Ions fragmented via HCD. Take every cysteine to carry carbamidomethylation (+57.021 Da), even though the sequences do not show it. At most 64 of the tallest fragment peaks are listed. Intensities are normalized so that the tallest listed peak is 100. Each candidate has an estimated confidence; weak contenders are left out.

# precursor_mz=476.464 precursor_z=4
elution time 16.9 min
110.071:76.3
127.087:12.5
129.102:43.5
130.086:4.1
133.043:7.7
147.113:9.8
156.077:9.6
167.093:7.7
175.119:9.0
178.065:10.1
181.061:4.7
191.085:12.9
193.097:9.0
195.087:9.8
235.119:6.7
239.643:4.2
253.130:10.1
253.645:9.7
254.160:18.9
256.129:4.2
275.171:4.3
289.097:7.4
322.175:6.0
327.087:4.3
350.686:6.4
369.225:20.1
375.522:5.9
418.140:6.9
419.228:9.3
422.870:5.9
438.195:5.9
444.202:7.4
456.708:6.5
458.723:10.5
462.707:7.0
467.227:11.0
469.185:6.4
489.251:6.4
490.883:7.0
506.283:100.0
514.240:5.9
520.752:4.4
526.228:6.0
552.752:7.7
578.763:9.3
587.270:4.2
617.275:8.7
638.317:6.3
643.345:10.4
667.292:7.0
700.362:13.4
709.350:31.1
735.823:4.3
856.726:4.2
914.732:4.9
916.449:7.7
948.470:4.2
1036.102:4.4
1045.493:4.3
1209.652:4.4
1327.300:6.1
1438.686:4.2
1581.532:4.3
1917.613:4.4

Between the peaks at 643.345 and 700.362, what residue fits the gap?
The observed gap, 57.017, agrees with the residue mass of glycine (G), 57.021.

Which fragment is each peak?
110.071 is H immonium; 133.043 is C(cam) immonium; 156.077 is y1; 167.093 is internal GH-CO; 191.085 is a2; 195.087 is internal GH; 235.119 is y2-H2O; 253.130 is y2; 253.645 is y4^2+; 254.160 is internal PR; 256.129 is b3-CH4SO; 289.097 is internal CQ; 322.175 is y5^2+; 350.686 is y6^2+; 418.140 is internal CQE; 458.723 is y8^2+; 489.251 is y4-NH3; 490.883 is y12^3+; 506.283 is y4; 514.240 is y9-H2O^2+; 578.763 is y10-NH3^2+; 587.270 is y10^2+; 643.345 is y5; 667.292 is y11^2+; 700.362 is y6; 735.823 is y12^2+; 916.449 is y8; 1045.493 is y9

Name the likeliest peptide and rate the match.
M(+15.99)ATLHCQESEGHPRPH
Posterior probability: 0.99

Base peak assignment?
m/z: 506.283 | Ion: y4 | Description: the last 4 residues (PRPH), charge 1+

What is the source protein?
Junctional adhesion molecule C (JAM3, Q9BX67), residues 155 to 170.

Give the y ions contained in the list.
y1, y2, y4, y5, y6, y8, y9, y10, y11 and y12.

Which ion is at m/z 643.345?
m/z 643.345 = y5; the last 5 residues (HPRPH), charge 1+.